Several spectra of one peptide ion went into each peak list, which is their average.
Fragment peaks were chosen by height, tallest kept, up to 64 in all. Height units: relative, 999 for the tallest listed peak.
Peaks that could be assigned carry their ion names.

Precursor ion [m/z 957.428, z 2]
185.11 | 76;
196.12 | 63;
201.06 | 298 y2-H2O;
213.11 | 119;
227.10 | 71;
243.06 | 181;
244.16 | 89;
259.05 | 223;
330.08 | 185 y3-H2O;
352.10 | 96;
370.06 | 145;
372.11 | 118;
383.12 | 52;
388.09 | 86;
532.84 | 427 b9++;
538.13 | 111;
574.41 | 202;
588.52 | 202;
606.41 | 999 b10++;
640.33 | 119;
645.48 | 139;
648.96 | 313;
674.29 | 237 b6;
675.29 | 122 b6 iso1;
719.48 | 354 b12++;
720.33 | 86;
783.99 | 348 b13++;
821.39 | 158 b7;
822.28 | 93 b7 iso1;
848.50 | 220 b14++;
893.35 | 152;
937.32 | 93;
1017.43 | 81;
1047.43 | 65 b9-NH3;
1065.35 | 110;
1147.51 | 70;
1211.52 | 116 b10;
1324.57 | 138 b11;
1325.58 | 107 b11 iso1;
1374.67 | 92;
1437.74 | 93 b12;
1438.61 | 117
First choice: GHGVWHFDQM[Oxidation]LLEEEA, firm, 99%
Mods: oxidation on M10
Elemental formula: C85H120N22O27S
Explained intensity: 55%
Protein: Ferritin-1, chloroplastic (FER1, P29036)

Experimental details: In terms of species, the sample is from Zea mays. Fragmentation mode: HCD. Fragment masses are of low resolution, good to about 0.5 m/z.